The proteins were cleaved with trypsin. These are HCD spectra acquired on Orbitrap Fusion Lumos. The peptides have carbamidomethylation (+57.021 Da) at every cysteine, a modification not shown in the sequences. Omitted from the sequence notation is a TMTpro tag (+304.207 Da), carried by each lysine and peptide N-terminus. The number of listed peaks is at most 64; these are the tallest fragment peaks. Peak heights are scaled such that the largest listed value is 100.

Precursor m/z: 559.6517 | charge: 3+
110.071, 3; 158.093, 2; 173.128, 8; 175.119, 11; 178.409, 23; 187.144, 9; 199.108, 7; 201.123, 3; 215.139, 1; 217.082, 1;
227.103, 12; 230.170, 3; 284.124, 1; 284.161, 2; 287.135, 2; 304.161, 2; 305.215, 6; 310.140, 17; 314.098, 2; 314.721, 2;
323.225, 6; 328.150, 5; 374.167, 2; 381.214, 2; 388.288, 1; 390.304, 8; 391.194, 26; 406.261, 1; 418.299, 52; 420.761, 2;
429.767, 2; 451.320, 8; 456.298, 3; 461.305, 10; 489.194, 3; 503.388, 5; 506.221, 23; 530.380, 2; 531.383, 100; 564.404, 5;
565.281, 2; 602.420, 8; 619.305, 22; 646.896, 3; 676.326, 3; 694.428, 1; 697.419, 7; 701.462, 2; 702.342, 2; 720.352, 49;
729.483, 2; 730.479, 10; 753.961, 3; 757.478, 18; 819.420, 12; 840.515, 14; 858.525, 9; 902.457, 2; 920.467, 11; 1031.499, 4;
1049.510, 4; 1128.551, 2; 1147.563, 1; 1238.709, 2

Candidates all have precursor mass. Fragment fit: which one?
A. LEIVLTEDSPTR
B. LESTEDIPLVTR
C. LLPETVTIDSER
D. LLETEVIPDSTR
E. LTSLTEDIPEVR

C. b and y ions that find a matching peak: 2 for A, 2 for B, 13 for C, 3 for D and 2 for E.

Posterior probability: 99%
Peak assignments: {"y_1-17": 158.093, "internal-TV-28": 173.128, "y_1": 175.119, "internal-TI-28": 187.144, "internal-PE-28": 199.108, "internal-TV": 201.123, "internal-TI": 215.139, "internal-SE": 217.082, "internal-PE": 227.103, "y_2-17": 287.135, "y_2": 304.161, "cleaved tag": 305.215, "internal-PET-18": 310.140, "internal-PET": 328.150, "y_3-17": 374.167, "a_1": 390.304, "y_3": 391.194, "b_1": 418.299, "y_4-17": 489.194, "a_2": 503.388, "y_4": 506.221, "b_2": 531.383, "y_5": 619.305, "y_6-18": 702.342, "y_6": 720.352, "a_4": 729.483, "b_4": 757.478, "y_7": 819.420, "b_5-18": 840.515, "b_5": 858.525, "y_8-18": 902.457, "y_8": 920.467, "y_9-18": 1031.499, "y_9": 1049.510, "y_10-18": 1128.551}